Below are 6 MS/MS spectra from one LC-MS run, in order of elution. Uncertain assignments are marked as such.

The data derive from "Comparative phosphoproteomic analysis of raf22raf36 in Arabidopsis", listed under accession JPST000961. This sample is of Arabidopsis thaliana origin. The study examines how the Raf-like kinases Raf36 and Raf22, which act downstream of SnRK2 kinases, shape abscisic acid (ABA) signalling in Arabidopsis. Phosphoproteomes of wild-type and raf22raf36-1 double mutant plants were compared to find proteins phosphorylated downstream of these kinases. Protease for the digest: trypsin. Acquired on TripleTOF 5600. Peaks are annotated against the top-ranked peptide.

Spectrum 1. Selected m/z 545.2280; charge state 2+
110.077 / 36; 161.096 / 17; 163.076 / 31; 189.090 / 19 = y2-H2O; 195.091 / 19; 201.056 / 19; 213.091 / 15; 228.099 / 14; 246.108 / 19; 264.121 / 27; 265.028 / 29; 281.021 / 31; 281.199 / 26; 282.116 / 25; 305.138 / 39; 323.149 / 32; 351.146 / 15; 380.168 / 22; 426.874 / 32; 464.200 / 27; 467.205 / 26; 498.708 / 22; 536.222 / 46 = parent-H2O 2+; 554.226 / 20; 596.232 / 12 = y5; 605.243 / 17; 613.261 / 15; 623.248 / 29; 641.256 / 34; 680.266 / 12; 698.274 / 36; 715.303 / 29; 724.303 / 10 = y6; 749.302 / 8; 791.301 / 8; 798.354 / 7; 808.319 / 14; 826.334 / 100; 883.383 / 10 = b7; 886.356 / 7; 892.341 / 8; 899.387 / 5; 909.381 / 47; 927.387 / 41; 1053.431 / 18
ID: S(ph)VVKEEMTS
Certainty: unlikely
Not ruled out: IES(ph)GSGKSTGS (unlikely)
Neutral mass: 1088.441 Da

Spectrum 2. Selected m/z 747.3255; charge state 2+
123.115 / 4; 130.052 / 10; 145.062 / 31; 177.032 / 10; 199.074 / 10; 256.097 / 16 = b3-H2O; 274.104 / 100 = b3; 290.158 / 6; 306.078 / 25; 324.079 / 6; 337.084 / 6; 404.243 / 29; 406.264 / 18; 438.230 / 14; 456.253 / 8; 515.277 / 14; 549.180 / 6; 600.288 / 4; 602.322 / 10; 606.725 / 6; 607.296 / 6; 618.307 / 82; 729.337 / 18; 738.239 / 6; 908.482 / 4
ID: TGDYTWS(ph)SGLAVR isolated at M+1
Certainty: unlikely
Not ruled out: TGDY(ph)TWSSGLAVR isolated at M+1 (unlikely); TGDYT(ph)WSSGLAVR isolated at M+1 (unlikely); TGDYTWSS(ph)GLAVR isolated at M+1 (unlikely)
Neutral mass: 1492.636 Da (M+1 peak)

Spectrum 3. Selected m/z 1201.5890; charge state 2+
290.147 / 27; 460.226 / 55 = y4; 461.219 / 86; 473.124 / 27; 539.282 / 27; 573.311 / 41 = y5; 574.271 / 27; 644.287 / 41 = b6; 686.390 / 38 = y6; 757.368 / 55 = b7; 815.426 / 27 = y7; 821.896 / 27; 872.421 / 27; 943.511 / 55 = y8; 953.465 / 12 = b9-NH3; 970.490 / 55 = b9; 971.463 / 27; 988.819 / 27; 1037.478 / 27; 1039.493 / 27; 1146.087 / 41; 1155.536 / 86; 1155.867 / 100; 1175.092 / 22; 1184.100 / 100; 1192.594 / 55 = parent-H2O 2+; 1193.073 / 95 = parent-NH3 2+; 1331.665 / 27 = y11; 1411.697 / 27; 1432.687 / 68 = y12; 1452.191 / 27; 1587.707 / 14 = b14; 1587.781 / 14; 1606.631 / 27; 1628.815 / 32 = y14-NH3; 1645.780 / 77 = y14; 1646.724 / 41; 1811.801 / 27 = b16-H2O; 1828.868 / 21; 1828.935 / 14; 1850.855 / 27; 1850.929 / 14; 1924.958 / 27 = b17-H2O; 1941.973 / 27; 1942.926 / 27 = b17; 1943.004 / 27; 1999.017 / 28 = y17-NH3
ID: DTLGQEINVTC(cam)EVQQ(deam)LLGNNR
Certainty: likely
Not ruled out: DTLGQEINVTC(cam)EVQ(deam)QLLGNNR (unlikely)
Neutral mass: 2401.163 Da

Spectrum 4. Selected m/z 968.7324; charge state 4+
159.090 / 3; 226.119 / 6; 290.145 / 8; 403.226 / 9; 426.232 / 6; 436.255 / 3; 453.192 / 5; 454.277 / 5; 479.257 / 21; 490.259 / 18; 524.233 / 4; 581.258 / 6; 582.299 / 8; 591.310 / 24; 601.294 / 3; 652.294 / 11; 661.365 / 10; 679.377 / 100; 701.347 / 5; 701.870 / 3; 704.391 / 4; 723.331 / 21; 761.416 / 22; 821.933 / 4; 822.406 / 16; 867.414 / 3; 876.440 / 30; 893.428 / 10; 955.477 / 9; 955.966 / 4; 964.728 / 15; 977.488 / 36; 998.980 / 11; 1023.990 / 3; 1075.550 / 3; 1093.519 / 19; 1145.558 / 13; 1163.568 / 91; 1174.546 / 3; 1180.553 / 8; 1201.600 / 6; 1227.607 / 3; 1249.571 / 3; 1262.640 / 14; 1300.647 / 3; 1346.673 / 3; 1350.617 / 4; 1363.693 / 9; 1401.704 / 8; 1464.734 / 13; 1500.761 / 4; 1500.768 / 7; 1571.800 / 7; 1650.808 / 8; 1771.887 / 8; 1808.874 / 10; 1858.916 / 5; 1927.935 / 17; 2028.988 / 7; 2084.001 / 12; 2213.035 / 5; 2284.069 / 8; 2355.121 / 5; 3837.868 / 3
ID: no confident match
Neutral mass: 3870.900 Da

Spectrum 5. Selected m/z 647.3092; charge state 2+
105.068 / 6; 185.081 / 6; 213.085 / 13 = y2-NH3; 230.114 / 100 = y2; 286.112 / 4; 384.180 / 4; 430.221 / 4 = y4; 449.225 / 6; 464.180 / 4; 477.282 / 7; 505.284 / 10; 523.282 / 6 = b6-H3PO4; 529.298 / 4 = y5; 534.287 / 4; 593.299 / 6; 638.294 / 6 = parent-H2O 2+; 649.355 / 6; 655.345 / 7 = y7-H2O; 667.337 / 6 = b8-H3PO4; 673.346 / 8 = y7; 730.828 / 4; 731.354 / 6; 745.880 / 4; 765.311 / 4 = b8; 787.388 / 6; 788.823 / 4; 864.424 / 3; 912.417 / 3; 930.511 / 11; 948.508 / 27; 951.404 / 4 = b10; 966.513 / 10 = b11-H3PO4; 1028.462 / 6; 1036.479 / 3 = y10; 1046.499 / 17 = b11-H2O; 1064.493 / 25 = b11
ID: GVTS(ph)PVGSVSLPN
Certainty: probable
Not ruled out: GVT(ph)SPVGSVSLPN (unlikely)
Monoisotopic mass: 1292.6013 Da; Precursor mass error: +1.9 ppm; Backbone bonds with an ion: 6 of 12; Neutral mass: 1292.604 Da

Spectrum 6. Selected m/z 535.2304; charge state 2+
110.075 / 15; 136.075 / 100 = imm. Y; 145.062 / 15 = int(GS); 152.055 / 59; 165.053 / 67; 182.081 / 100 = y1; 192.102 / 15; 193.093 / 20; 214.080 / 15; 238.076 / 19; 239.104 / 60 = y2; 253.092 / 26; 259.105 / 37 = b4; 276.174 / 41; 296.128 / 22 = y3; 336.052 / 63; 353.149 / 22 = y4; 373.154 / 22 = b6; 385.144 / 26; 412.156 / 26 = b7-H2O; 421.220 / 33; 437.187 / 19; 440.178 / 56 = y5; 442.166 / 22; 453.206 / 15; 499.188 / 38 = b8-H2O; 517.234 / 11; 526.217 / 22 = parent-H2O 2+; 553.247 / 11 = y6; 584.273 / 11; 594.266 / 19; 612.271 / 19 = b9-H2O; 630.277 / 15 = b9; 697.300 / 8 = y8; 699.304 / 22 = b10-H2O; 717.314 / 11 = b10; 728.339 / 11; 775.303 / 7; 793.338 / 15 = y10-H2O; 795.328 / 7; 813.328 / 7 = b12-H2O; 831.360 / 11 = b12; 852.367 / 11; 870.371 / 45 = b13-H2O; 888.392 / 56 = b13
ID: GGSGGGGSISGGGY
Certainty: confident
Monoisotopic mass: 1068.4472 Da; Precursor mass error: -0.9 ppm; Backbone bonds with an ion: 8 of 13; Neutral mass: 1068.446 Da